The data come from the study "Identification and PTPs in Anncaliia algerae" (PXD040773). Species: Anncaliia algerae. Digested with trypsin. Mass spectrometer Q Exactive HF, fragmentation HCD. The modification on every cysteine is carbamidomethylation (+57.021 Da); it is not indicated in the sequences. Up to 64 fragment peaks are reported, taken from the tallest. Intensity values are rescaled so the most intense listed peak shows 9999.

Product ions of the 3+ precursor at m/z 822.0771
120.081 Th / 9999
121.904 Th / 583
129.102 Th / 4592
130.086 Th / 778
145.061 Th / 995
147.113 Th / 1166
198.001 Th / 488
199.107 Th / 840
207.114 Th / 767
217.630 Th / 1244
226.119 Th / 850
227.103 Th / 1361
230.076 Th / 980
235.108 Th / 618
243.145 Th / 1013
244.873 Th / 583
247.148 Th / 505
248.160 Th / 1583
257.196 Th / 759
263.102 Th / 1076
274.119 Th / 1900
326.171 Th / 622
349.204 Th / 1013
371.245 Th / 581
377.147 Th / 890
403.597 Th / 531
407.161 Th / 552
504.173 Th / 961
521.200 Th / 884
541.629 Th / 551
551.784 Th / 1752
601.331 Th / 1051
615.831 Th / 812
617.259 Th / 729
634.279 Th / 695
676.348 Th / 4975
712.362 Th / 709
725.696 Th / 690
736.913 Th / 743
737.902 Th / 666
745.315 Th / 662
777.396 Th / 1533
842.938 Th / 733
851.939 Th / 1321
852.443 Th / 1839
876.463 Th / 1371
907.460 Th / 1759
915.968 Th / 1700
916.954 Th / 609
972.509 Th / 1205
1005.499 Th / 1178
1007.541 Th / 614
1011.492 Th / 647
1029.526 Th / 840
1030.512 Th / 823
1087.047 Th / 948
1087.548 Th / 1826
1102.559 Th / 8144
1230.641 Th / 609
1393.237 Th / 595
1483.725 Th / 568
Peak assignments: [(147.113, "y1 +K"), (248.160, "y2 +T"), (349.204, "y3 +T"), (676.348, "y6 +PTE"), (777.396, "y7 +T"), (876.463, "y8 +V"), (1005.499, "y9 +E"), (1102.559, "y10 +P"), (551.784, "y10^2"), (1230.641, "y11 +K"), (615.831, "y11^2"), (736.913, "y13^2 +NK"), (851.939, "y15^2 +TE"), (915.968, "y16^2 +Q"), (972.509, "y17^2 +L"), (1029.526, "y18^2 +N"), (1087.047, "y19^2 +N[Deamidated]"), (145.061, "b2 +GS"), (407.161, "b4 +FN[Deamidated]"), (521.200, "b5 +N"), (634.279, "b6 +L"), (129.102, "y1-H2O"), (130.086, "y1-NH3"), (842.938, "y15-H2O^2"), (907.460, "y16-NH3^2"), (274.119, "b3-H2O"), (504.173, "b5-NH3"), (617.259, "b6-NH3"), (745.315, "b7-NH3"), (199.107, "TP internal"), (207.114, "SF-CO internal"), (227.103, "PE internal"), (230.076, "N[Deamidated]N internal"), (235.108, "SF internal"), (243.145, "NK internal"), (257.196, "KK internal"), (263.102, "FN[Deamidated] internal"), (326.171, "PEV internal"), (377.147, "FN[Deamidated]N internal"), (120.081, "imm(F)"), (852.443, "y15^2 M+1"), (1087.548, "y19^2 M+1")]
Top candidate: GSFN[Deamidated]NLQTENKKPEVTPTETTK (high) or GSFNN[Deamidated]LQTENKKPEVTPTETTK (very low)
Modified residues: deamidation on N4
Chemical formula: C105H170N28O40
Theoretical neutral mass: 2463.2129 Da
Source protein: Polar tube protein 2 (H312_03393, A0A059EWU7)
Location: 281-302
Taxon: Anncaliia algerae
Precursor neutral mass: 2463.209 Da